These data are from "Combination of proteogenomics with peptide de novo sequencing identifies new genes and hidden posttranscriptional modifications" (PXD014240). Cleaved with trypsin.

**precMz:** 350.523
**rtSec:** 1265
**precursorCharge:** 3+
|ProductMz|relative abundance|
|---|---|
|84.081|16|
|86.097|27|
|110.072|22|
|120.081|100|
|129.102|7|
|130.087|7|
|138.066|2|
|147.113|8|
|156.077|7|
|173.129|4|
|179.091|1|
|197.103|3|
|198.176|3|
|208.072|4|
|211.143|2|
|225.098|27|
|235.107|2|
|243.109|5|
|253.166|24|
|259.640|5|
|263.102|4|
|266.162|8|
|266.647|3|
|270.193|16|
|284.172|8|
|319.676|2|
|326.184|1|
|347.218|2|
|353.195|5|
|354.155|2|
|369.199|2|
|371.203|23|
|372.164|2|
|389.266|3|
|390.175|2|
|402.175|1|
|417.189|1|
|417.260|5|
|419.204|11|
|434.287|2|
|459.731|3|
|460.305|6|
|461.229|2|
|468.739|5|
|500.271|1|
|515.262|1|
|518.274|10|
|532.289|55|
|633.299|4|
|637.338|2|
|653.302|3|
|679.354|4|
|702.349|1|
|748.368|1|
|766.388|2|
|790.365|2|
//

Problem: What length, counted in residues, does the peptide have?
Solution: Length: 8 residues.

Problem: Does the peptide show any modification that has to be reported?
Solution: Negative.

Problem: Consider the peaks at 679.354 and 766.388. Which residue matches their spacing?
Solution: The observed gap, 87.034, agrees with the residue mass of serine (S), 87.032.

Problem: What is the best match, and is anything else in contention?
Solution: LRFDFSHK [secure]

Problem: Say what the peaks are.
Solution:
147.113  y1
284.172  y2
371.203  y3
518.274  y4
259.640  y4 2+
633.299  y5
468.739  y7 2+
270.193  b2
417.260  b3
532.289  b4
266.647  b4 2+
679.354  b5
766.388  b6
129.102  y1-H2O
130.087  y1-NH3
266.162  y2-H2O
353.195  y3-H2O
459.731  y7-H2O 2+
253.166  b2-NH3
515.262  b4-NH3
748.368  b6-H2O
389.266  a3
197.103  internal-SH-CO
225.098  internal-SH
235.107  internal-FS
263.102  internal-FD
354.155  internal-FSH-H2O
372.164  internal-FSH
419.204  internal-RFD
84.081  imm K-NH3
86.097  imm L/I
110.072  imm H
120.081  imm F

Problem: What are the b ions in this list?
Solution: b2, b3, b4, b5 and b6.